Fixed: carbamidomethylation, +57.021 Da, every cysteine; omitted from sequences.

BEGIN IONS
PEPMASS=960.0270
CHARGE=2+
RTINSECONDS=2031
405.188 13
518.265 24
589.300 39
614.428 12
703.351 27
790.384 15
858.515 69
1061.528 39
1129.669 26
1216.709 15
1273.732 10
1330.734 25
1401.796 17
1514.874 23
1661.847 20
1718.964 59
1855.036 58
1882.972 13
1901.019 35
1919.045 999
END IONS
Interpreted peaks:
405.188  b4
518.265  b5
589.300  b6
614.428  y5
703.351  b8
790.384  b9
858.515  y7
1061.528  b12
1129.669  y10
1216.709  y11
1273.732  y12
1330.734  y13
1401.796  y14
1514.874  y15
1718.964  y17
1919.045  precursor
Best hit: SIGM[Oxidation]IAGGSGITPM[Oxidation]LQLIK
Confidence in the match: high
Also possible: none close
Elemental formula: C83H147N21O26S2
Bonds covered: 9 of 18
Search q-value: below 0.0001
Measured neutral mass: 1918.039 Da
Order taken from the database: S1-I2, G3-M4, G10-T12, P13-M14, L15-K19

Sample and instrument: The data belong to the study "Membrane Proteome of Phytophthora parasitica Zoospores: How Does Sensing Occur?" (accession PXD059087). The sample is from Phytophthora nicotianae. Proteolysis: trypsin. Acquisition instrument: timsTOF Pro.